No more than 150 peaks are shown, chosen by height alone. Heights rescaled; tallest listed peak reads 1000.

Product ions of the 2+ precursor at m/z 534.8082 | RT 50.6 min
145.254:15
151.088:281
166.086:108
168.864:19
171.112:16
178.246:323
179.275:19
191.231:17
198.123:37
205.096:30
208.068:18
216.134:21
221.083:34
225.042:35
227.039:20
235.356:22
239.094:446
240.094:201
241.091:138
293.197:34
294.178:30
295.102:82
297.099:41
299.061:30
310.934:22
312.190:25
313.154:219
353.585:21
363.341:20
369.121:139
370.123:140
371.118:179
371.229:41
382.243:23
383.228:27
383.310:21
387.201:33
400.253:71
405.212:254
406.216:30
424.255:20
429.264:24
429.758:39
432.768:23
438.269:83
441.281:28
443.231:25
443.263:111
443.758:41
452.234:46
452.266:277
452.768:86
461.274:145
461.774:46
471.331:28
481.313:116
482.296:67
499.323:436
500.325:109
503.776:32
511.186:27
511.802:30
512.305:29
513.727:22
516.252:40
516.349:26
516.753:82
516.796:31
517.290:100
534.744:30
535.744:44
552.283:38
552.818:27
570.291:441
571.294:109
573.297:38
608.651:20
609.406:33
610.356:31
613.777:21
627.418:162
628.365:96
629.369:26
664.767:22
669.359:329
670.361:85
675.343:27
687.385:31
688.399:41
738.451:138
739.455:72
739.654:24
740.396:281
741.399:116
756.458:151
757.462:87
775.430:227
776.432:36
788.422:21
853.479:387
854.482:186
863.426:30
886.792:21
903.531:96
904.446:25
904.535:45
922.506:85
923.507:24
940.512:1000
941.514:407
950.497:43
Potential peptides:
  KSLAVKEFF | 0.99
Modifications: none; Mass error: +0.3 ppm; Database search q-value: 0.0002; Order taken from the database: none
Ion assignments: 166.086: y1 +F, 313.154: y2 +F, 570.291: y4 +KE, 669.359: y5 +V, 740.396: y6 +A, 853.479: y7 +L, 940.512: y8 +S, 216.134: b2 +KS, 400.253: b4 +LA, 499.323: b5 +V, 627.418: b6 +K, 756.458: b7 +E, 903.531: b8 +F, 452.266: b8 2+, 552.283: y4-H2O, 922.506: y8-H2O, 198.123: b2-H2O, 312.190: b3-NH3, 382.243: b4-H2O, 383.228: b4-NH3, 481.313: b5-H2O, 482.296: b5-NH3, 609.406: b6-H2O, 738.451: b7-H2O, 443.263: b8-H2O 2+, 443.758: b8-NH3 2+, 471.331: a5, 171.112: int AV, 371.229: int SLAV, 387.201: int KEF-H2O, 405.212: int KEF, 406.216: int KEF iso1, 452.768: b8 2+ iso1, 500.325: b5 iso1, 571.294: y4 iso1, 670.361: y5 iso1, 739.455: b7-H2O iso1, 741.399: y6 iso1, 757.462: b7 iso1, 854.482: y7 iso1, 904.535: b8 iso1, 923.507: y8-H2O iso1, 941.514: y8 iso1

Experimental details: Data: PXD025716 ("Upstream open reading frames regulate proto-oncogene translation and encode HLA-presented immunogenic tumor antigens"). The sample analysed here came from Homo sapiens. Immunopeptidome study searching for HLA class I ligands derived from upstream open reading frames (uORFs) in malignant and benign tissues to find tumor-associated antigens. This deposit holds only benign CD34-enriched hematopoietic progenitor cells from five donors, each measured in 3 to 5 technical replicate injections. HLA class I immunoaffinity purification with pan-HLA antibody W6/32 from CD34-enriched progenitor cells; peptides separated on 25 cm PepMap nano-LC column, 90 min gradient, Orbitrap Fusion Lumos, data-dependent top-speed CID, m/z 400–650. Sample conditions: material: CD34-enriched hematopoietic progenitor cells from mobilized blood; clinical group: benign (no hematological malignancy); extract: HLA class I peptides (W6/32 immunoaffinity); method: nano-LC-MS/MS, Orbitrap Fusion Lumos, CID, positive. The spectra come from peptides that were not subjected to protease digestion. Precursor fragmentation: CID.